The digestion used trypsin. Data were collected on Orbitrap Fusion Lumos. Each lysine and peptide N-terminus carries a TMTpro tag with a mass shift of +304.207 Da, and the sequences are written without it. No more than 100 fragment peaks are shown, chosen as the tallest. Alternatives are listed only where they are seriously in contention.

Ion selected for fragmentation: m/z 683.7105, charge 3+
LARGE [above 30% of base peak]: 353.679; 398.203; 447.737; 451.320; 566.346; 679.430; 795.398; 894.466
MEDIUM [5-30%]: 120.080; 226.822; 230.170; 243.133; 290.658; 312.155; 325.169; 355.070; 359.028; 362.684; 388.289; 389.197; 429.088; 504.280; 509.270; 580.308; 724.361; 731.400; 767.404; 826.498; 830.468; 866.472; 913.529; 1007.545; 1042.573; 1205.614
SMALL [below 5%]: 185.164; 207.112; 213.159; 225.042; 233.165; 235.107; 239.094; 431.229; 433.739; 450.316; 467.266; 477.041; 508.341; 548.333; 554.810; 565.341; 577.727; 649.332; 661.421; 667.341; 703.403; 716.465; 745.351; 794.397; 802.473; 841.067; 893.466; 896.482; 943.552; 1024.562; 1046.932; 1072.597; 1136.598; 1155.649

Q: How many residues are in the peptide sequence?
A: It contains 14 residues.

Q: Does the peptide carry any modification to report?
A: Yes, the peptide has oxidation on M2.

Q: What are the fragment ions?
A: y1 (451.320) | y2 (566.346) | y3 (679.430) | y4 (826.498) | y5 (913.529) | y6 (1042.573) | y7 (1155.649) | b2 (509.270) | b3 (580.308) | b4 (667.341) | b5 (724.361) | b6 (795.398) | b7 (894.466) | b8 (1007.545) | b9 (1136.598) | y2-H2O (548.333) | y3-H2O (661.421) | y6-H2O (1024.562) | b4-H2O (649.332) | b6-CH4SO (731.400) | b7-CH4SO (830.468) | b8-CH4SO (943.552) | b9-CH4SO (1072.597) | b10-H2O (1205.614) | a6 (767.404) | a7 (866.472) | int VI-CO (185.164) | int SF-CO (207.112) | int VI (213.159) | int SF (235.107) | int IE (243.133) | imm. F (120.080)

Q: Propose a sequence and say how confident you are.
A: GM[+15.9949]ASGAVIESFLDK (99%)

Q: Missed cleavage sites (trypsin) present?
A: None.

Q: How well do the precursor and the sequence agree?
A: Theory gives m/z 683.7109; the error is then -0.6 ppm.

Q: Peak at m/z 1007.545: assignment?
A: m/z 1007.545 represents b8, namely the first 8 residues (GMASGAVI), charge 1+.